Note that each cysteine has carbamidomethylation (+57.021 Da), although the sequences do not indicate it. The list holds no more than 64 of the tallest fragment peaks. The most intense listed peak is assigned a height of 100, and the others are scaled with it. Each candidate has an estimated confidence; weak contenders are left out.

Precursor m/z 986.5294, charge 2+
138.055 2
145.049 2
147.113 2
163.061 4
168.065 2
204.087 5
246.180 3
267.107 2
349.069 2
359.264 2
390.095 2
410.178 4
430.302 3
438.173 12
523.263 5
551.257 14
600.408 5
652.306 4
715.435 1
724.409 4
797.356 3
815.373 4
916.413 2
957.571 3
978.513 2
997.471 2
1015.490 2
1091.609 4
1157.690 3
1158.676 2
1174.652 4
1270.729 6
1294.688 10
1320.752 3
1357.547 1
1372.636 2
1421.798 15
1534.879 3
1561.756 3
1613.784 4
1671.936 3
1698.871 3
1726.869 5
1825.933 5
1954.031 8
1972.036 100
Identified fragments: 147.113 -> y1, 246.180 -> y2, 359.264 -> y3, 430.302 -> y4, 600.408 -> y6, 715.435 -> y7, 957.571 -> y9, 1157.690 -> y11, 1320.752 -> y12, 1421.798 -> y13, 1534.879 -> y14, 1671.936 -> y15, 438.173 -> b4, 551.257 -> b5, 652.306 -> b6, 815.373 -> b7, 916.413 -> b8, 1015.490 -> b9, 1372.636 -> b12, 1613.784 -> b15, 1726.869 -> b16, 1825.933 -> b17, 797.356 -> b7-H2O, 997.471 -> b9-H2O, 410.178 -> a4, 523.263 -> a5, 1698.871 -> a16, 1972.036 -> parent
Possible sequences:
1) GNEHITYTVNKDGIAIVK (99%)
PTMs: none
Error: +0.9 ppm
Explained intensity: 77%
Bond coverage: 13 of 17
Taxon: Nematostella vectensis
Order not shown by the fragments: G1-E3, N10-K11, G13-I14

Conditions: Taxonomy: Nematostella vectensis. The digestion used trypsin. Instrument = Q Exactive. The software merged each recognised isotope cluster into one peak at charge 1.